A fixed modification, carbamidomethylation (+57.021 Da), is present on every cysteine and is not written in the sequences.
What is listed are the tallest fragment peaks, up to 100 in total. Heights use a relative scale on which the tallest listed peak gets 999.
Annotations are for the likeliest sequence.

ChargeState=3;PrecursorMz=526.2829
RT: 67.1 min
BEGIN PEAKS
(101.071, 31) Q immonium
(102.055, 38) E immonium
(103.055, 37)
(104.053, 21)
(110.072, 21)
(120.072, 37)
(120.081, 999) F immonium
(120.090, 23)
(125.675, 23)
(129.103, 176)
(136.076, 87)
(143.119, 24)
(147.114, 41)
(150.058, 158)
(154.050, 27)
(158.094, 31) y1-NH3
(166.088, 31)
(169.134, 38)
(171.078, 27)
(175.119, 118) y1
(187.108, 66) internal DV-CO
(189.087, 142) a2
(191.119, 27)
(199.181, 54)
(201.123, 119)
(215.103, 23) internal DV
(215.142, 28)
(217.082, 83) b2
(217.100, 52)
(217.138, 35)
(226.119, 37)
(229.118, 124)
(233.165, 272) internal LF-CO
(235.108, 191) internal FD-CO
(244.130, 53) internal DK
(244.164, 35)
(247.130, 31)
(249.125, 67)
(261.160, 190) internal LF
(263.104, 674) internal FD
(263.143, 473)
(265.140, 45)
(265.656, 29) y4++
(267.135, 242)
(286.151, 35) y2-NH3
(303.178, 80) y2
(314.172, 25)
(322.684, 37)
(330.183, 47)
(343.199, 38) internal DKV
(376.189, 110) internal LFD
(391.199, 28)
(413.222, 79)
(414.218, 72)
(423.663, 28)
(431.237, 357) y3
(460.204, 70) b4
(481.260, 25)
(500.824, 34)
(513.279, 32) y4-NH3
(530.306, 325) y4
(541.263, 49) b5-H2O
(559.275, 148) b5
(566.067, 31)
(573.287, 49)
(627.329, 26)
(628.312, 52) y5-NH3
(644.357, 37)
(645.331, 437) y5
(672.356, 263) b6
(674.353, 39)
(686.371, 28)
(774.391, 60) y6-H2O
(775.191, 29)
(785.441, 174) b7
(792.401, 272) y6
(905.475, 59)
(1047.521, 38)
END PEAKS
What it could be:
1. SEDKVILFDVQQR, almost certain
Mods: none; Molecular formula: C69H113N19O23; Theoretical neutral mass: 1575.8257 Da; Precursor error: +0.8 ppm; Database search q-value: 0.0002; Observed mass: 1575.827 Da; Residues whose order the peaks leave open: S1-E2, D3-K4

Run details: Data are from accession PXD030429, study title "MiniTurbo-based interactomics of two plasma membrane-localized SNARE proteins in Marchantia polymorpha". Origin (species): Marchantia polymorpha. Enzymatic digestion was performed using trypsin. How were the spectra acquired? On Q Exactive, using HCD.